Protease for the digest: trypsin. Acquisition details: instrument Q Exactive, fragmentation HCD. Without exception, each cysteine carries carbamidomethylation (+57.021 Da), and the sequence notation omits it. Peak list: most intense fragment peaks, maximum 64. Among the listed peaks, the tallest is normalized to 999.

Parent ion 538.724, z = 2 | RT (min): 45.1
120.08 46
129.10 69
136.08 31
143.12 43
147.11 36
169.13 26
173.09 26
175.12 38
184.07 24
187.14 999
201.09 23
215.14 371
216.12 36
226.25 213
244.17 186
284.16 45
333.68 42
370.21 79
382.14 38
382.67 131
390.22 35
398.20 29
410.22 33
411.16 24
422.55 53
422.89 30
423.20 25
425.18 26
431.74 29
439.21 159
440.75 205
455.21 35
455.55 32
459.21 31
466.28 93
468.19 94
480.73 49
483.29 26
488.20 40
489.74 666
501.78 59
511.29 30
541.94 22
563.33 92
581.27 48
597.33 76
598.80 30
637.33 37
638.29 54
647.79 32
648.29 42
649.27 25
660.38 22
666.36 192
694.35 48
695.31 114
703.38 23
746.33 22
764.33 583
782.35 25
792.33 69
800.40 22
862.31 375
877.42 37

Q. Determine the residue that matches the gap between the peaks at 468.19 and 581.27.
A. Gap: 113.08 | Match: leucine or isoleucine (L/I) | Residue mass: 113.08

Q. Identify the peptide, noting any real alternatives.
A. TLS(ph)GGLGS(ph)PK
Match probability: 0.99

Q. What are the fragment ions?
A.
129.10: y1-H2O
147.11: y1
187.14: a2
215.14: b2
244.17: y2
284.16: b3-H3PO4
370.21: y4-H3PO4
382.14: b3
382.67: y8-H3PO4++
398.20: b5-H3PO4
411.16: y3
439.21: y9-H3PO4++
468.19: y4
483.29: y5-H3PO4
488.20: y9++
489.74: prec-H3PO4++
511.29: b6-H3PO4
581.27: y5
597.33: y7-H3PO4
638.29: y6
695.31: y7
764.33: y8-H3PO4
862.31: y8
877.42: y9-H3PO4

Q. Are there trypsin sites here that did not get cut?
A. Missed cleavages: none.

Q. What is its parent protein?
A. IQ domain-containing protein IQM3 (IQM3, Q9LFA4), residues 371 to 380.